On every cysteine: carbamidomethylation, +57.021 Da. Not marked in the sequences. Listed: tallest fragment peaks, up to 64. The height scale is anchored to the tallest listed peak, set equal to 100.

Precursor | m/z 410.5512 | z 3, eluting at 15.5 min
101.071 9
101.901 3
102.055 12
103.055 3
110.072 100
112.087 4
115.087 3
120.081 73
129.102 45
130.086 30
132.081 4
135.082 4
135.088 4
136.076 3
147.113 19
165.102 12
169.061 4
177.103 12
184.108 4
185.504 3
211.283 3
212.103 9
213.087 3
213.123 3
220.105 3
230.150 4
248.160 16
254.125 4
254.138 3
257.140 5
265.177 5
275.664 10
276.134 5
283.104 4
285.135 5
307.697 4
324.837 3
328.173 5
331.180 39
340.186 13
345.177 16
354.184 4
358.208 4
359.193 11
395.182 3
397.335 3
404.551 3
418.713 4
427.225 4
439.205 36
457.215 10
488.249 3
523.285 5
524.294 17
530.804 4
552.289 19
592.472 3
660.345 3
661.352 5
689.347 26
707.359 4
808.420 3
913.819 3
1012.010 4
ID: EGNRIHFQTK (confidence 0.99)
PTMs: none | Chemical formula: C53H84N18O16 | Calculated monoisotopic mass: 1228.6313 Da | Bonds covered: 5 of 9 | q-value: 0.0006 | Protein match: Peroxisomal multifunctional enzyme type 2 (Hsd17b4, P51660) | Order not fixed by the main ion series: E1-R4, F7-Q8
Matched peaks:
immonium H	110.072
immonium F	120.081
y1-H2O	129.102
b4-H2O	439.205
y1-NH3	130.086
b6-H2O	689.347
b5-H2O	552.289
y1	147.113
b6-H2O++	345.177
y2	248.160
a1	102.055
y3-NH3	359.193
b4	457.215
immonium Q	101.071
internal-FQ	276.134
internal-GNR	328.173
y4	523.285
internal-HF-CO	257.140
internal-HF	285.135
b6++	354.184
y3-H2O	358.208
immonium R-NH3	112.087
y2-H2O	230.150
b2-H2O	169.061
b6	707.359
b3-H2O	283.104
b7-H2O++	418.713
b4-H2O++	220.105
y5	660.345
p-H2O+++	404.551

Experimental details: organism=Mus musculus. Sample conditions: fraction: SAX fraction pH 11. Proteolysis: trypsin. Fragmentation technique: HCD.